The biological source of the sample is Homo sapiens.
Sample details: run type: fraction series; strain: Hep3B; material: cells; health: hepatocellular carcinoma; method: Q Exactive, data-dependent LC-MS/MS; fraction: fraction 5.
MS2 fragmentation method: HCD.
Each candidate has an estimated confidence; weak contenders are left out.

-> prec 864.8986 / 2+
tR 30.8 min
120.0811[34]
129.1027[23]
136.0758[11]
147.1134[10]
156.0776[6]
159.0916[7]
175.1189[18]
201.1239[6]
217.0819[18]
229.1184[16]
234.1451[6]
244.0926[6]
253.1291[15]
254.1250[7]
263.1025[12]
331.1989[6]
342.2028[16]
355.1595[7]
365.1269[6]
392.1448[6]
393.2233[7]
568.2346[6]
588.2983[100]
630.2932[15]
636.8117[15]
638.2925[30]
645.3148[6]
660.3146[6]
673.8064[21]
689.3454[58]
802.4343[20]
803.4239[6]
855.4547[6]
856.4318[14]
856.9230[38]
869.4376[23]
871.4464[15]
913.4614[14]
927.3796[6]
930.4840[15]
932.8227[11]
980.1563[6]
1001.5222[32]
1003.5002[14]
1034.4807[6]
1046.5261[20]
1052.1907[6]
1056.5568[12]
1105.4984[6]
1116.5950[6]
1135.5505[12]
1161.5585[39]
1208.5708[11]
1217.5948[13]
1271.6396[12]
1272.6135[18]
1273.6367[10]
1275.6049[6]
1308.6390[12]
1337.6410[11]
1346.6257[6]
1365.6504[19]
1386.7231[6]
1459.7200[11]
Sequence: TDFGFC[Carbamidomethyl]AQITPEQSK (confidence 0.99)
PTMs: carbamidomethylation on C6
Molecular formula: C75H113N19O26S
Precursor mass error: +0.1 ppm
Backbone bonds with an ion: 11 of 14
Measured neutral mass: 1727.783 Da
Order taken from the database: T1-D2, P11-Q13
Fragment assignments: 120.0811 is imm. F; 129.1027 is y1-H2O; 147.1134 is y1; 217.0819 is b2; 234.1451 is y2; 263.1025 is internal DF; 355.1595 is internal PEQ; 365.1269 is internal GFC[Carbamidomethyl]; 568.2346 is b5; 588.2983 is y5; 689.3454 is y6; 802.4343 is y7; 913.4614 is y8-NH3; 927.3796 is b8; 930.4840 is y8; 1001.5222 is y9; 1161.5585 is y10; 1308.6390 is y11; 1365.6504 is y12